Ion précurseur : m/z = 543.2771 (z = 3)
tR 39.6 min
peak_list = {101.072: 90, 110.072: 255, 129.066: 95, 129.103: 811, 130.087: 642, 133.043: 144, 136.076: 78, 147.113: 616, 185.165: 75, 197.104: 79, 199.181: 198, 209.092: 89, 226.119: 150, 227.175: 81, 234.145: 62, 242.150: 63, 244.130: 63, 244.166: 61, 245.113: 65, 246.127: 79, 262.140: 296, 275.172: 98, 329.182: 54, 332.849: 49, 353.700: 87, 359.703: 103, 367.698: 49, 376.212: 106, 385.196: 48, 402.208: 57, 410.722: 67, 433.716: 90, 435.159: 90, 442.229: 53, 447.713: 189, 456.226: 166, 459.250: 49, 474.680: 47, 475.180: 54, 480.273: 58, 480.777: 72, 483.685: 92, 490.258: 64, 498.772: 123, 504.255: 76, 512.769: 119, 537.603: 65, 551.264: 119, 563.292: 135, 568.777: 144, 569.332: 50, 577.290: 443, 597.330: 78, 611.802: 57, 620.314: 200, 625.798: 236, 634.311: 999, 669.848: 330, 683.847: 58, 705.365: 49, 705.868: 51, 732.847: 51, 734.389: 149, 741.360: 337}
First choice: GRMRIHC(cam)LENVDK
How sure: 99%
Alternative assignments: -
Theoretical neutral mass: 1626.8083 Da; Cleavages seen: 7 of 12; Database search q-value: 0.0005; Neutral mass: 1626.809 Da; Order not shown by the fragments: G1-H6
Fragment ions: 634.311 b10++, 129.103 y1-H2O, 130.087 y1-NH3, 147.113 y1, 577.290 b9++, 741.360 b12++, 262.140 y2, 110.072 immonium H, 625.798 b10-NH3++, 447.713 b7-NH3++, 456.226 b7++, 734.389 b6-NH3, 568.777 b9-NH3++, 133.043 immonium C(cam), 512.769 b8++, 376.212 b6++, 197.104 b2-NH3, 597.330 b5-NH3, 504.255 b8-NH3++, 245.113 y2-NH3, 537.603 p-NH3+++, 244.130 y2-H2O, 683.847 b11++, 732.847 b12-NH3++, 367.698 b6-NH3++

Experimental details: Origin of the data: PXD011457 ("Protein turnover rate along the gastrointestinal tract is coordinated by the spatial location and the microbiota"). Sample source (organism): Mus musculus. Proteins were cut into peptides with trypsin. Fragmentation method: HCD.